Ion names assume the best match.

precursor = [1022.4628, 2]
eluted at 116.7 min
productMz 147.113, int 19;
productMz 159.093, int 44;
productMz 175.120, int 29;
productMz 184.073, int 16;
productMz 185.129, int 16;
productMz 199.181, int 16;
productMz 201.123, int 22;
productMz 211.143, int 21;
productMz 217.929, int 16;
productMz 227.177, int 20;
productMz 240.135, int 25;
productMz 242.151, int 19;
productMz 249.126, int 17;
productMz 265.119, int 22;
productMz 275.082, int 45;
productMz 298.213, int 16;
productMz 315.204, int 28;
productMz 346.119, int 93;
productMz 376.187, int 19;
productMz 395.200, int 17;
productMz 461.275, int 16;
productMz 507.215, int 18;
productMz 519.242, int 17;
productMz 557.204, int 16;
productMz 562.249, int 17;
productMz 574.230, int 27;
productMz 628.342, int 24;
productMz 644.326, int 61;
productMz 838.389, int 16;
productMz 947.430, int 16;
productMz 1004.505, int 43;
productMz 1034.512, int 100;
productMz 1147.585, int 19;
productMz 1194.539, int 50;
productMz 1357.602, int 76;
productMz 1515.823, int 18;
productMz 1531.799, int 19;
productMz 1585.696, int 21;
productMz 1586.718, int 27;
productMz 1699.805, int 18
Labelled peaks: 1034.512 y8; 346.119 b3; 1357.602 y10; 1194.539 y9; 275.082 b2; 159.093 W immonium; 175.120 y1; 574.230 b5; 395.200 y3; 185.129 AL internal; 557.204 b5-NH3; 838.389 y6
Ranking:
1. C[Carbamidomethyl]NALDIYC[Carbamidomethyl]PVQWEYGR (prob. 99%)
Modifications: carbamidomethylation on C1 and carbamidomethylation on C8; Chemical formula: C90H130N24O27S2; Mass error: +6.4 ppm; Bond coverage: 9 of 15; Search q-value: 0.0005; Protein match: Probable glutamine--tRNA ligase (NEMVEDRAFT_v1g167786, A7S8N2); Precursor neutral mass: 2042.911 Da; Termini: one end was not made by the enzyme; Residues the ladder does not order: C1-N2, L4-D5, P9-V10, Q11-E13, Y14-G15

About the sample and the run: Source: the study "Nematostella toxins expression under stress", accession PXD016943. Biological source: Nematostella vectensis. The sample: material: whole polyps (3 females pooled); strain: North Carolina population; treatment: control (20 °C, normal conditions). The peptides come from proteins digested with trypsin. The mass spectrometer used was Q Exactive, with HCD as the fragmentation method.